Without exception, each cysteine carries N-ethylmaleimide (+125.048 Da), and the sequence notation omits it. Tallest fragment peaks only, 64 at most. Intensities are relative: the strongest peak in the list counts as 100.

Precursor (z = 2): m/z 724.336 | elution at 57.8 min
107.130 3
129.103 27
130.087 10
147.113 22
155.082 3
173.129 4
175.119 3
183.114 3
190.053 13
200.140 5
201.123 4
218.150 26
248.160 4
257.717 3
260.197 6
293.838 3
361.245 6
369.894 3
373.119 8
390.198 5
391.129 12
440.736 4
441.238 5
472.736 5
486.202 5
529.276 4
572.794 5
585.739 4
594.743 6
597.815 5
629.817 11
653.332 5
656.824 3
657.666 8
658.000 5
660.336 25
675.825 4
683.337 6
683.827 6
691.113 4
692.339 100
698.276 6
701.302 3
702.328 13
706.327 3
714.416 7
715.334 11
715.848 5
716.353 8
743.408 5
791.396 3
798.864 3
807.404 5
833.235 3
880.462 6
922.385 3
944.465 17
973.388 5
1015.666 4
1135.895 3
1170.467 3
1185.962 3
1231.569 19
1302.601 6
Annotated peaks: 147.113 (y1 +K), 260.197 (y2 +L), 361.245 (y3 +T), 807.404 (y7), 944.465 (y8 +H), 472.736 (y8++), 529.276 (y9++ +I), 572.794 (y10++ +S), 629.817 (y11++ +N), 190.053 (b1 +(+42.01)-M(+15.99)), 391.129 (b3 +NS), 973.388 (b8), 594.743 (b10++ +NT), 129.103 (y1-H2O), 130.087 (y1-NH3), 743.408 (y7-CH4SO), 880.462 (y8-CH4SO), 440.736 (y8-CH4SO++), 597.815 (y11-CH4SO++), 373.119 (b3-H2O), 486.202 (b4-H2O), 1170.467 (b10-H2O), 585.739 (b10-H2O++), 692.339 (p-CH4SO++), 715.334 (p-H2O++)
Proposed sequence: (+42.01)-M(+15.99)NSIHM(+15.99)NANTLK
Probability correct: 99%
Not ruled out: none found
Formula: C58H98N18O21S2
Calculated monoisotopic mass: 1446.6595 Da
Matched intensity: 56%
Source protein: UDP-galactose transporter (Ugalt, Q9W4W6)
Protein positions: 1-12
Taxon: Drosophila melanogaster
Measured neutral mass: 1446.657 Da

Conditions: The origin of the sample is Drosophila melanogaster. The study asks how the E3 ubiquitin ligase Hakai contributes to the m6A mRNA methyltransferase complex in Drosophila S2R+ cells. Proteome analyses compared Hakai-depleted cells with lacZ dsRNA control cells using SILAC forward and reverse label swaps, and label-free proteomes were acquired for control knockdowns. Protein digestion was performed with trypsin. MS instrument: Q Exactive Plus | fragmentation: HCD.